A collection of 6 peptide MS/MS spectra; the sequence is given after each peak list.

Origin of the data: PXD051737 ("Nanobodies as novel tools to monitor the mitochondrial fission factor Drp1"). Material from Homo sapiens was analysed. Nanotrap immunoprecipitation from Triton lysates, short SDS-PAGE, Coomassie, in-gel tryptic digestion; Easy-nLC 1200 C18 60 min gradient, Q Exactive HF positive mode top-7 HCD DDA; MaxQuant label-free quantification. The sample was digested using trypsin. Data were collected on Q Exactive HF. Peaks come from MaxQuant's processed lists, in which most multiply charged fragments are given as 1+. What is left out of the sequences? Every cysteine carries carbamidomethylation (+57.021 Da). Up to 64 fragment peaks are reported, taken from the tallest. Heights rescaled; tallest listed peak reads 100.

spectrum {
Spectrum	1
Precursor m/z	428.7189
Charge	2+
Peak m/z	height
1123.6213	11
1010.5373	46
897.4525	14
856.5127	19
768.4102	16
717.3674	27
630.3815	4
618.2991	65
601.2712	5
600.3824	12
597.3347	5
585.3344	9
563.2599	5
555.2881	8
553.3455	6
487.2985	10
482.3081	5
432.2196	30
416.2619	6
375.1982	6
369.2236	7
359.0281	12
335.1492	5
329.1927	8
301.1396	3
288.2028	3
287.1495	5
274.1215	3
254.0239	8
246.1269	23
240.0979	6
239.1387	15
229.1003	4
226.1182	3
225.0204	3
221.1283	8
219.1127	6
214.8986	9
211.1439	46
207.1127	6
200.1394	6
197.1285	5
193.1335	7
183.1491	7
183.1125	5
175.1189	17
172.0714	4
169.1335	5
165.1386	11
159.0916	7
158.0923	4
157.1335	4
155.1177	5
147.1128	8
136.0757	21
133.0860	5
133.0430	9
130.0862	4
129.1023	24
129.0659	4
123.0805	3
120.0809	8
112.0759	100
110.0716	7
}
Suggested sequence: (ac)-PVWGGGNK
Match probability: 0.99
Modifications: acetylation on the N-terminus | Monoisotopic mass: 855.4239 Da | Mass error: -0.8 ppm | Bond coverage: 5 of 7 | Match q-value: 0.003
Fragment assignments: a1 (112.0759); y1-H2O (129.1023); y1-NH3 (130.0862); y1 (147.1128); imm W (159.0916); int. GN (172.0714); a2 (211.1439); b2-H2O (221.1283); b2 (239.1387); y6-NH3++ (301.1396); y4 (375.1982); y5 (432.2196); y6-NH3 (601.2712); y6 (618.2991); y7 (717.3674)

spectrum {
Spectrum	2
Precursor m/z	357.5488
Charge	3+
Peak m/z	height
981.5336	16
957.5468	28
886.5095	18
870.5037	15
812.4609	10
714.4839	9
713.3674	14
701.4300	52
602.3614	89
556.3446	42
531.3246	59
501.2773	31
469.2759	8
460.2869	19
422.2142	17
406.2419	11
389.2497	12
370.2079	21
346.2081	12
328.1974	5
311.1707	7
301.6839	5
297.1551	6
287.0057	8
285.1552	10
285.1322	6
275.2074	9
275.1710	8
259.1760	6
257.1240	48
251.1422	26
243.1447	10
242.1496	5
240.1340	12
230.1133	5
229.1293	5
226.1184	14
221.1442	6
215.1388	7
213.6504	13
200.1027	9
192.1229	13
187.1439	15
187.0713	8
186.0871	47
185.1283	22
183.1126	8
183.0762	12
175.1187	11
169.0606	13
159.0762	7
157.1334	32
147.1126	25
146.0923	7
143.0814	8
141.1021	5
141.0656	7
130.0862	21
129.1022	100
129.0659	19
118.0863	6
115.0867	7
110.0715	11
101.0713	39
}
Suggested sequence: IAGQVAAANKK
Match probability: 0.99
Modifications: none | Monoisotopic mass: 1069.6244 Da | Mass error: +0.2 ppm | Bond coverage: 10 of 10 | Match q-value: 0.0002
Fragment assignments: imm Q (101.0713); y1-H2O (129.1022); y1-NH3 (130.0862); y1 (147.1126); a2 (157.1334); b2 (185.1283); b3 (242.1496); int. AGQ (257.1240); y2 (275.2074); int. GQV (285.1552); y6++ (301.6839); b4 (370.2079); y3 (389.2497); y4 (460.2869); b5 (469.2759); y5 (531.3246); y6 (602.3614); y7 (701.4300); y8-NH3 (812.4609); y9 (886.5095); y10 (957.5468)

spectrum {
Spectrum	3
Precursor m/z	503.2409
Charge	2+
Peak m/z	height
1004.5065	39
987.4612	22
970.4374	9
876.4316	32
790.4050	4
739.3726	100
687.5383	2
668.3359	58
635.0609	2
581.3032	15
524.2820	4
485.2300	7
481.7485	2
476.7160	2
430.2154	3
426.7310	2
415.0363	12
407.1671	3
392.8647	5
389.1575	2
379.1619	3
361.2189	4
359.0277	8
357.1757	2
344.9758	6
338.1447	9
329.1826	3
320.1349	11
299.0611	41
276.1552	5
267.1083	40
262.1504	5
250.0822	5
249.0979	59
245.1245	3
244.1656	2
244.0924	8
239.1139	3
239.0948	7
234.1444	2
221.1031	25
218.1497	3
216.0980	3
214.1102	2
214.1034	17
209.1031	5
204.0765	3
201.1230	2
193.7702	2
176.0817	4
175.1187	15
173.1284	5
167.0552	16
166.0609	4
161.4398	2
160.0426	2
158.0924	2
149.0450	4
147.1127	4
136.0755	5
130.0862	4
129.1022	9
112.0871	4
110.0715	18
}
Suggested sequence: EHASGYVSR
Match probability: 0.99
Modifications: none | Monoisotopic mass: 1004.4676 Da | Mass error: -0.3 ppm | Bond coverage: 8 of 8 | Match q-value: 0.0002
Fragment assignments: imm H (110.0715); imm R-NH3 (112.0871); imm Y (136.0755); y1-NH3 (158.0924); y1 (175.1187); int. HA (209.1031); int. ASG (216.0980); a2 (239.1139); y2-NH3 (245.1245); b2-H2O (249.0979); y2 (262.1504); b2 (267.1083); b3-H2O (320.1349); b3 (338.1447); y3 (361.2189); int. ASGY (379.1619); b4-H2O (407.1671); y4 (524.2820); y5 (581.3032); y6 (668.3359); y7 (739.3726); y8 (876.4316)

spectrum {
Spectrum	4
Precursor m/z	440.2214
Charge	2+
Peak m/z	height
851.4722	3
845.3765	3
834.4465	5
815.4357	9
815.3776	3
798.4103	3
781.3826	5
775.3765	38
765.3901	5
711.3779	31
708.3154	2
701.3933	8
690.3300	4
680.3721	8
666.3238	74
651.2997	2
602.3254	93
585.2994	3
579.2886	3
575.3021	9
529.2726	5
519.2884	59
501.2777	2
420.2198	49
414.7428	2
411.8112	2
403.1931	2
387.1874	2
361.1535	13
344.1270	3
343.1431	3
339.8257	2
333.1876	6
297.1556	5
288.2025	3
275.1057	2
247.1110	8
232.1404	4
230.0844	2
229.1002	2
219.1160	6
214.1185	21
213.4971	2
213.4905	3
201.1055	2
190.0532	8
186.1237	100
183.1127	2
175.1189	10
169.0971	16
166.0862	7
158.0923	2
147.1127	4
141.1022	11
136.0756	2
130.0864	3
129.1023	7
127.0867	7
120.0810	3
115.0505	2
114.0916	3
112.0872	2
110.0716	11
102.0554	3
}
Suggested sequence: NVM(ox)VSTGR
Match probability: 0.99
Modifications: oxidation on M3 | Monoisotopic mass: 878.4280 Da | Mass error: +0.3 ppm | Bond coverage: 7 of 7 | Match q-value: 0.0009
Fragment assignments: imm R-NH3 (112.0872); y1-NH3 (158.0923); y1 (175.1189); a2 (186.1237); b2 (214.1185); int. VM(ox)-CO (219.1160); y2 (232.1404); int. VM(ox) (247.1110); b3-CH4SO (297.1556); y3 (333.1876); b3-H2O (343.1431); b3-NH3 (344.1270); b3 (361.1535); y4-NH3 (403.1931); y4 (420.2198); y5-H2O (501.2777); y5 (519.2884); y6-CH4SO (602.3254); y6 (666.3238); y7-CH4SO (701.3933); y7 (765.3901)

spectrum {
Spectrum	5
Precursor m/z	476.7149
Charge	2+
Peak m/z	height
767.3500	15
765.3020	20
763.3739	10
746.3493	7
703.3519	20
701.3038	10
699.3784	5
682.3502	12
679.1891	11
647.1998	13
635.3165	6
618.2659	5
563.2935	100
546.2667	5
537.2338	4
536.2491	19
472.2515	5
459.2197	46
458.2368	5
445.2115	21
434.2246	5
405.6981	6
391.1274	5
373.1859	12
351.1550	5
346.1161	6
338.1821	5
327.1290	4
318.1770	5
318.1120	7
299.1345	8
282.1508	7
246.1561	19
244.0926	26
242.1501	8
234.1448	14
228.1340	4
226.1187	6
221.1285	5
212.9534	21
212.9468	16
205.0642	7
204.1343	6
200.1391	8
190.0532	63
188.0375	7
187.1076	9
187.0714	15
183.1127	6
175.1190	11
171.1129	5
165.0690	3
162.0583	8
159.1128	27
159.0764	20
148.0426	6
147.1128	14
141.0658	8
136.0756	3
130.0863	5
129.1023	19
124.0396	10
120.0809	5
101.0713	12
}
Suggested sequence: (ac)-M(ox)QVAM(ox)NGK
Match probability: 0.99
Modifications: acetylation on the N-terminus, oxidation on M1 and oxidation on M5 | Monoisotopic mass: 951.4154 Da | Mass error: -0.1 ppm | Bond coverage: 6 of 7 | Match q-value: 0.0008
Fragment assignments: imm Q (101.0713); y1-H2O (129.1023); y1-NH3 (130.0863); y1 (147.1128); a1 (162.0583); y2-NH3 (187.1076); b1 (190.0532); y2 (204.1343); b2 (318.1120); y3 (318.1770); y5-CH4SO (472.2515); y5 (536.2491); y6 (635.3165); y7-CH4SO (699.3784); y7-NH3 (746.3493); y7 (763.3739)

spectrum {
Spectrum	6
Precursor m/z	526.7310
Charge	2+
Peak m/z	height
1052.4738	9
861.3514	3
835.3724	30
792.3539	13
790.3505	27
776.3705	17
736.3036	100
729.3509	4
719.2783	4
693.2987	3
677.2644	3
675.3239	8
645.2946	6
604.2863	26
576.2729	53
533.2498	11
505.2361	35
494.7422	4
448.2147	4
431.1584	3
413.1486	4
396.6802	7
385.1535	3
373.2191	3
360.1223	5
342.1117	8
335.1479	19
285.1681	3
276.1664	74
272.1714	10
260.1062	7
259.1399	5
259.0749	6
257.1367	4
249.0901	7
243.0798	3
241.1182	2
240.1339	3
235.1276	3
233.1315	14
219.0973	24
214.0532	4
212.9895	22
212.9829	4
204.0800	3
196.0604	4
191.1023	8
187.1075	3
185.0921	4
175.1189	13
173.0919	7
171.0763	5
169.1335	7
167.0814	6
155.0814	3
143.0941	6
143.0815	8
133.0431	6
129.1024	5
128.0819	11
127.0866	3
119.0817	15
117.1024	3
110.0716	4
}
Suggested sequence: EM(ox)TAACTPR
Match probability: 0.90
Modifications: oxidation on M2 | Monoisotopic mass: 1051.4427 Da | Mass error: +4.5 ppm | Bond coverage: 7 of 8 | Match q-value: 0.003
Fragment assignments: imm C(cam) (133.0431); y1 (175.1189); a2 (249.0901); b2-H2O (259.0749); y2 (272.1714); b3-H2O (360.1223); y3 (373.2191); b4-H2O (431.1584); y4 (533.2498); y5 (604.2863); y6 (675.3239); y7 (776.3705)